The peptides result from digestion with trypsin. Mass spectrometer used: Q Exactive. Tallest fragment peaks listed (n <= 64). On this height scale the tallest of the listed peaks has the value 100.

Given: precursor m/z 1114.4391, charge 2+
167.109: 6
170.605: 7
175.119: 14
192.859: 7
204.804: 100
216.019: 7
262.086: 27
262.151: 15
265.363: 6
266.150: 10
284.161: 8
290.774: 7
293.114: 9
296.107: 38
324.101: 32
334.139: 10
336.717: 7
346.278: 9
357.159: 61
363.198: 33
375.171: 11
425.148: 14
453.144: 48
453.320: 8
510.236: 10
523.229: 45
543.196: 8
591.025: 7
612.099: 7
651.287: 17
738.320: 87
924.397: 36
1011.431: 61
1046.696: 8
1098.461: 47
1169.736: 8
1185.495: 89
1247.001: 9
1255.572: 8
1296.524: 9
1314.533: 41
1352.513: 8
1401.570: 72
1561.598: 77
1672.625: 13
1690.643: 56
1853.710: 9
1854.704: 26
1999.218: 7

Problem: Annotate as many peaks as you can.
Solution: y1 175.119 | y2 262.151 | y3 363.198 | y4 523.229 | y5 651.287 | y6 738.320 | y7 924.397 | y8 1011.431 | y9 1098.461 | y10 1185.495 | y11 1314.533 | y12 1401.570 | y13 1561.598 | y14 1690.643 | y15 1853.710 | b3 375.171 | y11-H2O 1296.524 | y14-H2O 1672.625 | b3-H2O 357.159 | int(TC(+57.02)) 262.086 | int(YE) 293.114 | int(C(+57.02)Y-CO) 296.107 | int(C(+57.02)Y) 324.101 | int(TC(+57.02)Y) 425.148 | int(C(+57.02)YE) 453.144

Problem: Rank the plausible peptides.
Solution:
  LTC(+57.02)YEC(+57.02)SESSSWSQC(+57.02)TSR (confidence 0.99)